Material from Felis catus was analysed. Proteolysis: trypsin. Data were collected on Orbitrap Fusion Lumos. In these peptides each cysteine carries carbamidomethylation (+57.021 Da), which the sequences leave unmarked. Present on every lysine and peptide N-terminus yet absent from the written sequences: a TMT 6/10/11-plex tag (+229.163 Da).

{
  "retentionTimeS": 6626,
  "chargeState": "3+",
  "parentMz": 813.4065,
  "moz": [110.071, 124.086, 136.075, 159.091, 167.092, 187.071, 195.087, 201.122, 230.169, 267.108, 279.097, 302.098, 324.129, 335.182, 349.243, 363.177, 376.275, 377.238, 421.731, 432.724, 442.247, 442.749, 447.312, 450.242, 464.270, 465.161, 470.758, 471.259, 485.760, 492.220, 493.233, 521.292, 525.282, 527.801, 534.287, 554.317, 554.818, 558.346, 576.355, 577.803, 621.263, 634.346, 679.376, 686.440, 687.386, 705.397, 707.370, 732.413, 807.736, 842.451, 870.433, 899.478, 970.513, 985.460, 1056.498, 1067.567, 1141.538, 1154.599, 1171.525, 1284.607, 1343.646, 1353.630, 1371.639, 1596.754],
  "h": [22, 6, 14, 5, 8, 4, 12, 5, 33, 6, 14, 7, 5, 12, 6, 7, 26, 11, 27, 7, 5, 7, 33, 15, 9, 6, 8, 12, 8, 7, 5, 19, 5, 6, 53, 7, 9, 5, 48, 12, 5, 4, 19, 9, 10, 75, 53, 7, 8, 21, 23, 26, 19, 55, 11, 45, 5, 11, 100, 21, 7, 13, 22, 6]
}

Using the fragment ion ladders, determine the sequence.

The precursor ion (m/z 813.4065, charge 3+) has a neutral mass of 2437.198 Da.

With water plus a proton (19.018) as the starting point, the y ladder from the C-terminus reads:
y1 376.275: +357.257 = K(+229.16)
y2 447.312: +71.037 = A
y3 576.355: +129.043 = E
y4 705.397: +129.042 = E
y5 842.451: +137.054 = H
y6 899.478: +57.027 = G
y7 970.513: +71.035 = A
y8 1067.567: +97.054 = P
y9 1154.599: +87.032 = S
Going from the last y ion to the whole peptide (MH+): 1283.61 = a gap (residues unknown)

The b ladder begins at 1.007 (a proton) and is read from the N-terminus:
b1 377.238: +376.231 = F with the terminal +229.16
b2 464.270: +87.032 = S
b3 521.292: +57.022 = G
b4 707.370: +186.078 = W
b5 870.433: +163.063 = Y
b6 985.460: +115.027 = D
b7 1056.498: +71.038 = A
b8 1171.525: +115.027 = D
b9 1284.607: +113.082 = L/I
b10 1371.639: +87.032 = S
b ion 1596.754: +225.115 = possibly P + Q

The spectrum is assigned to FSGWYDADLSPAGHEEAK, calculated mass 2437.196 Da. The ladders do not distinguish L from I.

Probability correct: 0.99
Ion assignments: 110.07 -> imm. H, 136.08 -> imm. Y, 159.09 -> imm. W, 167.09 -> int(GH-CO), 187.07 -> int(DA), 195.09 -> int(GH), 201.12 -> int(LS), 230.17 -> tag ion, 267.11 -> int(HE), 279.10 -> int(YD), 302.10 -> int(DAD), 324.13 -> int(GHE), 349.24 -> a1, 363.18 -> int(PAGH), 376.28 -> y1, 377.24 -> b1, 421.73 -> y5++, 447.31 -> y2, 450.24 -> y6++, 464.27 -> b2, 465.16 -> int(YDAD), 485.76 -> y7++, 492.22 -> int(PAGHE), 521.29 -> b3, 525.28 -> y8-H2O++, 534.29 -> y8++, 558.35 -> y3-H2O, 576.36 -> y3, 577.80 -> y9++, 621.26 -> int(PAGHEE), 634.35 -> y10++, 679.38 -> a4, 687.39 -> y4-H2O, 705.40 -> y4, 707.37 -> b4, 807.74 -> precursor-NH3+++, 842.45 -> y5, 870.43 -> b5, 899.48 -> y6, 970.51 -> y7, 985.46 -> b6, 1056.50 -> b7, 1067.57 -> y8, 1154.60 -> y9, 1171.53 -> b8, 1284.61 -> b9, 1343.65 -> a10, 1353.63 -> b10-H2O, 1371.64 -> b10, 1596.75 -> b13